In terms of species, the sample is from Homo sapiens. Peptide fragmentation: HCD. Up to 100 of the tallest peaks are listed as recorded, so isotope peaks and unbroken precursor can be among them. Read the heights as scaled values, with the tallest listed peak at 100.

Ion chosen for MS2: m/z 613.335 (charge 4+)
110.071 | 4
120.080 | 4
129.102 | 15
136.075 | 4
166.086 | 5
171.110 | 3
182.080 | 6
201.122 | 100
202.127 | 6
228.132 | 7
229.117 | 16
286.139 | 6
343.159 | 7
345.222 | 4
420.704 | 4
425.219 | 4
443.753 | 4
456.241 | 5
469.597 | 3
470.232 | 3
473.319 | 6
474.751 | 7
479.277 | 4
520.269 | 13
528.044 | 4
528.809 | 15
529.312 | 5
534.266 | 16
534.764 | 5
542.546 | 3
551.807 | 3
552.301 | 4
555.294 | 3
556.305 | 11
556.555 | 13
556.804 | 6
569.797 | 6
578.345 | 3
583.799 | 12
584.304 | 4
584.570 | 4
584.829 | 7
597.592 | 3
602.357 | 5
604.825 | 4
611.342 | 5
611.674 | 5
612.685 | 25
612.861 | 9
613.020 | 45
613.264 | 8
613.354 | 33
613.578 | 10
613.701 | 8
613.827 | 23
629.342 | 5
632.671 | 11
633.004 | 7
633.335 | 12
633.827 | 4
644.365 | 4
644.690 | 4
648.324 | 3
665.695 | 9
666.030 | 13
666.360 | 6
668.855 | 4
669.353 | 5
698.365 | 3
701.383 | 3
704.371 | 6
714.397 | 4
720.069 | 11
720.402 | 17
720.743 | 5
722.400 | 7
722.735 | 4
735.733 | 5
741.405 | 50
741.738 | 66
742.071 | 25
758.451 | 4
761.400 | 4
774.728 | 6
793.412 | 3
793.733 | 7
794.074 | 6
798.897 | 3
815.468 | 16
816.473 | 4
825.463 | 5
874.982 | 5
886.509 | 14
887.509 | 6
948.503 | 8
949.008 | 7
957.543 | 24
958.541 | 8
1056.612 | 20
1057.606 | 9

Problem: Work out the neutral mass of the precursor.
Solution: Subtract 1.00728 from the m/z and multiply the result by 4: 2449.311 Da.

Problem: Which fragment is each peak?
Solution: 345.222 y3 +AVR, 473.319 y4 +K, 602.357 y5 +E, 758.451 y7 +GV, 815.468 y8 +G, 886.509 y9 +A, 443.753 y9^2+, 957.543 y10 +A, 479.277 y10^2+, 1056.612 y11 +V, 528.809 y11^2+, 578.345 y12^2+ +V, 469.597 y14^3+ +NH, 761.400 y15^2+ +D, 825.463 y16^2+ +K, 874.982 y17^2+ +V, 948.503 y18^2+ +M[+15.9949], 632.671 y18^3+, 665.695 y19^3+ +V, 722.400 y21^3+ +GL, 741.405 y22^3+ +G, 556.305 y22^4+, 229.117 b2 +DL, 286.139 b3 +G, 343.159 b4 +G, 456.241 b5 +L, 648.324 b12^2+, 201.122 a2, 228.132 internal LGG, 110.071 immonium H, 202.127 a2 13C, 529.312 y11^2+ 13C, 556.555 y22^4+ 13C, 556.804 y22^4+ 13C2, 633.004 y18^3+ 13C, 633.335 y18^3+ 13C2, 666.030 y19^3+ 13C, 666.360 y19^3+ 13C2, 722.735 y21^3+ 13C, 741.738 y22^3+ 13C, 742.071 y22^3+ 13C2, 816.473 y8 13C, 887.509 y9 13C, 949.008 y18^2+ 13C, 958.541 y10 13C

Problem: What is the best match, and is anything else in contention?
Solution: {"DLGGLVM[+15.9949]VKDNHVVAAGGVEKAVR": "almost certain"}